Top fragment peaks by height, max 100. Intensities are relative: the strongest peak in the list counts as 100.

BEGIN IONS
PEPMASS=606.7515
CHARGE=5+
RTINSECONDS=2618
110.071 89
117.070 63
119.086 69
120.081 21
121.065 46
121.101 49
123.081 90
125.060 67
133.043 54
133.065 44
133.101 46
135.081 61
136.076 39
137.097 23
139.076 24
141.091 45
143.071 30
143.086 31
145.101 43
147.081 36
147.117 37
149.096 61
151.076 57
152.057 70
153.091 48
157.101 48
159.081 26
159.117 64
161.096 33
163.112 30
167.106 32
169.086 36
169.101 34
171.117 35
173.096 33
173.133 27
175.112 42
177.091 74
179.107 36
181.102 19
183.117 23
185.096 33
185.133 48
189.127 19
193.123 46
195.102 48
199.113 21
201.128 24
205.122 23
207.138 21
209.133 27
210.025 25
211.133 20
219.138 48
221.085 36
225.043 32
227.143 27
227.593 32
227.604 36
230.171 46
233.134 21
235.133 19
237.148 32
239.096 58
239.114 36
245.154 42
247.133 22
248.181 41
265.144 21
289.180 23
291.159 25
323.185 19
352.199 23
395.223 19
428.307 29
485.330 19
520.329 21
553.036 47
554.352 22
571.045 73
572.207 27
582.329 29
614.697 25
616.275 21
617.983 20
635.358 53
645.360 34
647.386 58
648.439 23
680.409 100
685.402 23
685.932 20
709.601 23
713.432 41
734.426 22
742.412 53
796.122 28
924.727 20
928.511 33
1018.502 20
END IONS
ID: (tmt)-VVGC(cam)SC(cam)VVVK(tmt)DYGK(tmt)ESQAK(tmt)
Est. probability: 90%
Alternative assignments: -
Mods: a TMT 6/10/11-plex tag on the N-terminus, carbamidomethylation on C4, carbamidomethylation on C6, a TMT 6/10/11-plex tag on K10, a TMT 6/10/11-plex tag on K14 and a TMT 6/10/11-plex tag on K19
Calculated mass: 3028.6861 Da
Intensity explained: 13%
Protein: Small ribosomal subunit protein eS12 (Rps12, P63323)
Position in protein: 103-121
Taxon: Mus musculus
Stretches of unproven order: V1-V2, S5-C6, V9-K10, D11-K19
Interpreted peaks: 680.409 = y(12)^3 | 647.386 = y(11)^3 | 133.043 = Imm-C(cam) | 742.412 = y(9)^2 | 230.171 = tag ion | 713.432 = y(13)^3 | 136.076 = Imm-Y | 645.360 = b(4) | 428.307 = b(2) | 485.330 = b(3)

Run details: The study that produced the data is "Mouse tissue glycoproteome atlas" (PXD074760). Sample source (organism): Mus musculus. Recorded for this sample: strain: C57BL/6N; material: small intestine; extract: glycopeptide enriched (ZIC-HILIC); sex: 5 male and 5 female mice plus pooled reference in one TMT set. Digest: trypsin. Note that the data were acquired on Orbitrap Exploris 240 with HCD fragmentation.